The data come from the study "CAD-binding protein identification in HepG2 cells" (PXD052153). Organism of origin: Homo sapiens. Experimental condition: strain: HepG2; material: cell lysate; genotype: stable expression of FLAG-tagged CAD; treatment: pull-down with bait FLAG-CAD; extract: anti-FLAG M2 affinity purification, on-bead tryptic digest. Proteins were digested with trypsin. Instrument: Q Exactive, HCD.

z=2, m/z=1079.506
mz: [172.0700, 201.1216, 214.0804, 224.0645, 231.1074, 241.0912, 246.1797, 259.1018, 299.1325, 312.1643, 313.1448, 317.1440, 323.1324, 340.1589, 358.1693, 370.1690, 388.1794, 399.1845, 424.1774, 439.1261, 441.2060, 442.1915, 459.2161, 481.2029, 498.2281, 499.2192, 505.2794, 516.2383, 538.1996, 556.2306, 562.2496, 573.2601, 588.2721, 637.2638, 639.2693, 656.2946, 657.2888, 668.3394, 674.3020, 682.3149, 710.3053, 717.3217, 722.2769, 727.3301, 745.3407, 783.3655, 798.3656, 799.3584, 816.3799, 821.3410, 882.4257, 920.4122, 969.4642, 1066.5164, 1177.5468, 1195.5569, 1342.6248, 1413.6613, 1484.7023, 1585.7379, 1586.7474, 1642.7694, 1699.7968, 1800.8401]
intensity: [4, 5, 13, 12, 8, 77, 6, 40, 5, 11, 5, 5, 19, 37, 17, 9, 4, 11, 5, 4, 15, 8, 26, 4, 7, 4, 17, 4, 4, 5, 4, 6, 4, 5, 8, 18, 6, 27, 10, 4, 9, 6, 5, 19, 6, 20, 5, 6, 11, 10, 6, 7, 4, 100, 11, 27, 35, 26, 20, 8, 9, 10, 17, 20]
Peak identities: 1066.5164 y9; 241.0912 b2-H2O; 259.1018 b2; 340.1589 b3-H2O; 1342.6248 y11; 668.3394 y5; 1195.5569 y10; 1413.6613 y12; 459.2161 b4; 1800.8401 y17; 783.3655 y6; 1484.7023 y13; 727.3301 b8-H2O; 656.2946 b7-H2O; 1699.7968 y16; 505.2794 y4; 358.1693 b3; 441.2060 b4-H2O; 816.3799 b9; 1177.5468 y10-H2O; 399.1845 int(PSVD); 1642.7694 y15; 674.3020 b7; 1586.7474 y14 isotope; 442.1915 b4-NH3; 231.1074 a2; 1585.7379 y14; 498.2281 b5-H2O; 882.4257 y7; 573.2601 b6; 745.3407 b8; 246.1797 y2; 799.3584 b9-NH3; 201.1216 int(VT); 556.2306 b6-NH3; 798.3656 b9-H2O; 722.2769 int(PSVDYC[+57.0215]); 317.1440 int(TGGT); 562.2496 int(PSVDY); 969.4642 y8; 439.1261 int(DYC[+57.0215]); 172.0700 b1; 516.2383 b5
Plausible peptides: {"[+57.0215]-NSVTGGTAAFEPSVDYC[+57.0215]VVK": "favoured, 80%"}
Measured neutral mass: 2156.997 Da